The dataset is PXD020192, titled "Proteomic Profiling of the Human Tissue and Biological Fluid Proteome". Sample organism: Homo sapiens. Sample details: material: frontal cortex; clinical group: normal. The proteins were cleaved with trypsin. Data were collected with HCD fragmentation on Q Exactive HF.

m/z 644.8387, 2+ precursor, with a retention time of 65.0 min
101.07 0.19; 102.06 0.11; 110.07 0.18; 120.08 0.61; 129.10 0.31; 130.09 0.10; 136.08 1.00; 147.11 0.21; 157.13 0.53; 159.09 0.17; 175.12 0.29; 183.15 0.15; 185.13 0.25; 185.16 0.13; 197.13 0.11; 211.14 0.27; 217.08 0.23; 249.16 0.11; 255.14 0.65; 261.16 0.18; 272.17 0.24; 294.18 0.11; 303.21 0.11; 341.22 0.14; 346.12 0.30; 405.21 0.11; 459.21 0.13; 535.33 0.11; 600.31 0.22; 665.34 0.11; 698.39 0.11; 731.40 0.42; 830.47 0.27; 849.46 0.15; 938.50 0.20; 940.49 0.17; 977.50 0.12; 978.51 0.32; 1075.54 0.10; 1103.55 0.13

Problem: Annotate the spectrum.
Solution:
175.12 → y(1) +R
303.21 → y(2) +K
731.40 → y(6)
830.47 → y(7) +V
217.08 → b(2) +TD
346.12 → b(3) +E
459.21 → b(4) +L
102.06 → immonium E

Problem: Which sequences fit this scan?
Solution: TDELVAEVEKR
Certainty: 95%
Probable co-eluting peptide: ALYNQYLQFK/2 at m/z 644.34, with y(1) 147.11, b(2) 185.13, y(2) 294.18, y(4) 535.33, y(5) 698.39, y(7) 940.49, y(8) 1103.55